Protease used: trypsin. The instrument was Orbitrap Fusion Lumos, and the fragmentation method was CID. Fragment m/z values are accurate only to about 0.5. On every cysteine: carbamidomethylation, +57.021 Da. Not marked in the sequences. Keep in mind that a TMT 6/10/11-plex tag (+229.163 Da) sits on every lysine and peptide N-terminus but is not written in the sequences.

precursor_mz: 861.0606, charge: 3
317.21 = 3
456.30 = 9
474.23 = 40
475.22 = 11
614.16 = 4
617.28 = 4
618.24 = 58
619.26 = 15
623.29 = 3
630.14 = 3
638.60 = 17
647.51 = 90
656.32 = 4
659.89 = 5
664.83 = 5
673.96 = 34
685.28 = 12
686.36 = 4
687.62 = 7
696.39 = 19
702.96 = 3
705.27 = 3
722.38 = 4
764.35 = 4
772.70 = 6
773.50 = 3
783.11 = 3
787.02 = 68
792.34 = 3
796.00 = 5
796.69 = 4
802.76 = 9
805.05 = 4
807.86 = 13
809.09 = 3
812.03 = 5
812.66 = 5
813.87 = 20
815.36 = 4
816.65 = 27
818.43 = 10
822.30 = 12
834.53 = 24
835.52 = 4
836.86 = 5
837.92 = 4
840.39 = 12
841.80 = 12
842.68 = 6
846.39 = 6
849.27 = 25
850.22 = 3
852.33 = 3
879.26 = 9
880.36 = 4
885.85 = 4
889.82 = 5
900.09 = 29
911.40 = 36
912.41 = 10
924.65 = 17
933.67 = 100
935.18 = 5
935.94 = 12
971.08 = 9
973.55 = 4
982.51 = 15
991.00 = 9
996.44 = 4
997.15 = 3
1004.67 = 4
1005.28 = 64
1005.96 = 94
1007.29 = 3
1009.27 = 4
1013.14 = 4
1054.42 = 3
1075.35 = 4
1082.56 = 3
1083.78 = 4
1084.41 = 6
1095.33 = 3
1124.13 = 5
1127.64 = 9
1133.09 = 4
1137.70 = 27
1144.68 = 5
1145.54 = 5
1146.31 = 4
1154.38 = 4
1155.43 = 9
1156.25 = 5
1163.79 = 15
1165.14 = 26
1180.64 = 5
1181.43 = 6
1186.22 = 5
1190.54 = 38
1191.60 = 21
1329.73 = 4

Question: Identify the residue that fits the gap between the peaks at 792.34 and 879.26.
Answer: The spacing of 86.92 matches serine (S), whose residue mass is 87.03.

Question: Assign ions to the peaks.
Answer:
mz,ion
933.67,y18-H3PO4^2+
1005.96,b17-H3PO4^2+
647.51,y12-H3PO4^2+
787.02,b12^2+
618.24,b3 or y11^2+
474.23,y4
1190.54,b9
911.40,y9-H3PO4
673.96,b10^2+
900.09,b14^2+
1191.60,b9 iso1
696.39,y12^2+
982.51,y18^2+
685.28,y7-H3PO4
935.94,b15^2+
991.00,y19-H3PO4^2+
1155.43,b20-H3PO4^2+
971.08,b16^2+
456.30,y4-H2O or y9-H3PO4^2+
879.26,b6
846.39,y16-H3PO4^2+
686.36,y7-H3PO4 iso1
1075.35,b8
1133.09,y20^2+
1009.27,y9
722.38,b11^2+
880.36,b6 iso1
614.16,y6-H3PO4
792.34,b5
317.21,b1
705.27,b4

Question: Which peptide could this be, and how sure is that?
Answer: SWDSSSPVDRPEPEAAS[Phospho]PTTR
Estimated confidence: 99%
Alternatives: n/a

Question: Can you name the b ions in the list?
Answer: b1, b4, b5, b6, b8, b9, b10, b11, b12, b14, b15 and b16.